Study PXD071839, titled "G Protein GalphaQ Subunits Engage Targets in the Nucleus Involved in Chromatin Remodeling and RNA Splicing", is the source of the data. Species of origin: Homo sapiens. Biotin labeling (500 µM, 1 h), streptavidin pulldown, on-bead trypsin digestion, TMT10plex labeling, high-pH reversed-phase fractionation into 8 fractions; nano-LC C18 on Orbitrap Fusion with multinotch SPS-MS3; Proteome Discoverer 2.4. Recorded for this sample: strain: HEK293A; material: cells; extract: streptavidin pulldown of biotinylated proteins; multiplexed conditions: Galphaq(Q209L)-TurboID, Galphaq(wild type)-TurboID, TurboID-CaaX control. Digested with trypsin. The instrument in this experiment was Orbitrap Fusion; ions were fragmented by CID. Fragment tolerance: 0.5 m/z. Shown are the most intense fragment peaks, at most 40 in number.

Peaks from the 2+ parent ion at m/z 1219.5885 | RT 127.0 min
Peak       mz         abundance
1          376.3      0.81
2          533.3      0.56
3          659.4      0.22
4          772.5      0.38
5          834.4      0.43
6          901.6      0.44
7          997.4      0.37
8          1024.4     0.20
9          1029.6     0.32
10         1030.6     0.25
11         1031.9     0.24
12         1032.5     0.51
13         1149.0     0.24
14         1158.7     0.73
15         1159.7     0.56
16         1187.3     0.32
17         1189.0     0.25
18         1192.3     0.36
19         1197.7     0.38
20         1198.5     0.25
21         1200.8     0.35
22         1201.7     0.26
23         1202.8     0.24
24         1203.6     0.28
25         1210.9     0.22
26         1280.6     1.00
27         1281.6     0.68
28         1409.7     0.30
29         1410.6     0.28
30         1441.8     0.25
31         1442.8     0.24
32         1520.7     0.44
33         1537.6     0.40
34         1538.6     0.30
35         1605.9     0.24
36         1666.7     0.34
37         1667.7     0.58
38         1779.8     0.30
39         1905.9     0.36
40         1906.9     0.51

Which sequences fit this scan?
(tmtpro)-APWIEQEGPEYWDQETR [0.99]

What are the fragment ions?
ion	m/z
y4	533.3
y6	834.4
y7	997.4
y10	1280.6
y11	1409.7
y12	1537.6
y13	1666.7
y14	1779.8
y16²⁺	1031.9
b1	376.3
b3	659.4
b4	772.5
b5	901.6
b6	1029.6
b7	1158.7
b10	1441.8
b13	1905.9
y12-NH3	1520.7
b8-H2O	1197.7
precursor-H2O²⁺	1210.9
b6 isotope	1030.6
b7 isotope	1159.7
b8-H2O isotope	1198.5
y10 isotope	1281.6
y11 isotope	1410.6
b10 isotope	1442.8
y12 isotope	1538.6
b13 isotope	1906.9

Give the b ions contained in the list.
b1, b3, b4, b5, b6, b7, b10 and b13.

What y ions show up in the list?
y4, y6, y7, y10, y11, y12, y13, y14 and y16.